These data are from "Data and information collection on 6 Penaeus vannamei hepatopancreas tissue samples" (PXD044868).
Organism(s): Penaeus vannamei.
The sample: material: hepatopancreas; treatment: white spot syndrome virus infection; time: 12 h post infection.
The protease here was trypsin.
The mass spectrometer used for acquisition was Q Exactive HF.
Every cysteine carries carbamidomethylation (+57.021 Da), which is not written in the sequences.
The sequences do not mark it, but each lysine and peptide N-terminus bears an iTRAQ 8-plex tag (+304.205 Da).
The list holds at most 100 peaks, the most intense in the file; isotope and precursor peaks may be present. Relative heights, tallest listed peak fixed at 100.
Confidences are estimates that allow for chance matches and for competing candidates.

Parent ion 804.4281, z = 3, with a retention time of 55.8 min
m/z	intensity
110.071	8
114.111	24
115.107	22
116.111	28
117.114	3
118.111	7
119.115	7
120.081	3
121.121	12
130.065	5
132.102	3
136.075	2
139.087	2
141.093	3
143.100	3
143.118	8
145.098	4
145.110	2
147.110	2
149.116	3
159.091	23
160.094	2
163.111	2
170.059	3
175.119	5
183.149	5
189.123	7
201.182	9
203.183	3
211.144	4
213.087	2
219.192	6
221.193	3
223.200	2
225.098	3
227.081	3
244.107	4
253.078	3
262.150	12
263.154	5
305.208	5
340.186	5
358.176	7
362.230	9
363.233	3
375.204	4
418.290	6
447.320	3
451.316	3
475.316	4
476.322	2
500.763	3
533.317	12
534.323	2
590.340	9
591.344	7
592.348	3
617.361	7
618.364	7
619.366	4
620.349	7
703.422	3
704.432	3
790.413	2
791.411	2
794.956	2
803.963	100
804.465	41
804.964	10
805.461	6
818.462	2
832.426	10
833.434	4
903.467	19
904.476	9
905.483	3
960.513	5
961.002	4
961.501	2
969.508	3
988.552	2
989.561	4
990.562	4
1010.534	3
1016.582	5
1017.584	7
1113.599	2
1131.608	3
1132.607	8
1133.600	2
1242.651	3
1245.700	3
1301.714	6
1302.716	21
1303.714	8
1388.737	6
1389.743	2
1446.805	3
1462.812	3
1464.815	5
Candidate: IDSPDAPLEGTIISHSVWGI (almost certain, 99%)
Modified residues: only the fixed ones; Error: -2.6 ppm; Explained intensity: 35%; Cleavages seen: 11 of 19; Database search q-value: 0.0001; Termini: one end was not made by the enzyme; Residues the ladder does not order: P4-D5, P7-L8, G10-S16
Explained peaks: y1 (132.102), y2 (189.123), y3 (375.204), y15^2+ (790.413), b1 (418.290), b2 (533.317), b3 (620.349), b5 (832.426), b6 (903.467), b8 (1113.599), b9 (1242.651), b16^2+ (969.508), b16-H2O^2+ (960.513), b19-H2O^2+ (1131.608), internal PLE (340.186), Imm-H (110.071), Imm-W (159.091), reporter ion (114.111), reporter ion (115.107), reporter ion (116.111), reporter ion (117.114), reporter ion (118.111), reporter ion (119.115), reporter ion (121.121), Imm-W M+1 (160.094), b2 M+1 (534.323), b5 M+1 (833.434), b6 M+1 (904.476), b6 M+2 (905.483)